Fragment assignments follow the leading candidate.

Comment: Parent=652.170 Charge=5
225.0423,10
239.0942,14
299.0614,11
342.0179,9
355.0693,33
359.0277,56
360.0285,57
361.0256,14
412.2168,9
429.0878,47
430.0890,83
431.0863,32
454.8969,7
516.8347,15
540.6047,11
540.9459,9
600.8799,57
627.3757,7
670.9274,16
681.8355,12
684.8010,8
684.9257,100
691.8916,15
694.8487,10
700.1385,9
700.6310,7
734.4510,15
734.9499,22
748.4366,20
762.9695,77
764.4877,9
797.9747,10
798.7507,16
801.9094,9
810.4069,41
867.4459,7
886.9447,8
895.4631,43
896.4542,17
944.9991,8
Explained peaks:
- y11++, 681.8355
- y11+++, 454.8969
- y14++ +GTV, 810.4069
- y14+++, 540.6047
- y16++ +GI, 895.4631
- y17++ +V, 944.9991
- b9++, 516.8347
- b11++ +PA, 600.8799
- b13++ +PA, 684.9257
- b14++ +V, 734.4510
- b15++ +G, 762.9695
- y7-H2O++, 412.2168
- y14-NH3++, 801.9094
- y16-NH3++, 886.9447
- b14++ 13C, 734.9499
Sequence: LRLVSRPPLPAPAVGIGTVHQQQHEDILSK
P(correct): 60%
Other contenders: none in contention
Precursor neutral mass: 3255.814 Da

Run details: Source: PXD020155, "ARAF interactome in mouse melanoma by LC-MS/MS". Origin (species): Mus musculus. Recorded for this sample: strain: NRAS-mutated mouse melanoma cells; material: cultured melanoma cells; medium: HAM F-12 with 10% fetal bovine serum; extract: anti-ARAF immunoprecipitation, on-bead tryptic digest. The protease used was trypsin. Spectra from Q Exactive HF-X, fragmentation method HCD.